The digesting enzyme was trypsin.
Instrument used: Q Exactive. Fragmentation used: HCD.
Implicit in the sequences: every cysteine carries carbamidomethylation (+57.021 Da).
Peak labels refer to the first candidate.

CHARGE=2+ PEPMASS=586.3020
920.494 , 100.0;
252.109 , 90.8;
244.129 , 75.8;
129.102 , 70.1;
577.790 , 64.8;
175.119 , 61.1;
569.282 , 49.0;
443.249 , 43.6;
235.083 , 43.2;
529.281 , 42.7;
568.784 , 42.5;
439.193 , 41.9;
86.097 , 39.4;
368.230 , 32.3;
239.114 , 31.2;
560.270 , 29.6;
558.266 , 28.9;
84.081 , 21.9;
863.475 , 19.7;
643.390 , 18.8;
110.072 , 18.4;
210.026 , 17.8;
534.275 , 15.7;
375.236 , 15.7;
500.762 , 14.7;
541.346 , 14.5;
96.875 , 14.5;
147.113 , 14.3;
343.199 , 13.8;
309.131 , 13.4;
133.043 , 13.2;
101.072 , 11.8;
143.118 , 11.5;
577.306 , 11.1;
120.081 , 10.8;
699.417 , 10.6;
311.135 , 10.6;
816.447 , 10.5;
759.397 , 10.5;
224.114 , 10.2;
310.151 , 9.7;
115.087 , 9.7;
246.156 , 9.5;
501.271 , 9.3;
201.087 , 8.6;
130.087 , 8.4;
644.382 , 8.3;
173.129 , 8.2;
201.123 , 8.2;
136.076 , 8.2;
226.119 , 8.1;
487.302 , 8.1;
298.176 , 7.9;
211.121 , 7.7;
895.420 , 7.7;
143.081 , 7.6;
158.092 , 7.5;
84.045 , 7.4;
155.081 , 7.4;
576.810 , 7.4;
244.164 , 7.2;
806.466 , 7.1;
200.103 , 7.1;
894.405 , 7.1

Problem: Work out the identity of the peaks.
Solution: {"175.119": "y1 +R", "246.156": "y2 +A", "487.302": "y4 +IQ", "643.390": "y6 +GV", "863.475": "y8 +GY", "920.494": "y9 +G", "529.281": "y10^2 +H", "252.109": "b2 +NH", "309.131": "b3 +G", "158.092": "y1-NH3", "235.083": "b2-NH3", "224.114": "a2", "577.790": "parent-NH3^2", "200.103": "int. QA", "84.045": "immonium Q-NH3", "86.097": "immonium L/I", "101.072": "immonium Q", "110.072": "immonium H", "136.076": "immonium Y"}

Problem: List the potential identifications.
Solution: NHGGYGVIQAR
Conf.: very high, 99%

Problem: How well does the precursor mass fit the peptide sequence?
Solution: Error in ppm: 0.0 (calculated m/z 586.3020).

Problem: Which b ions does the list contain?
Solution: b2 and b3.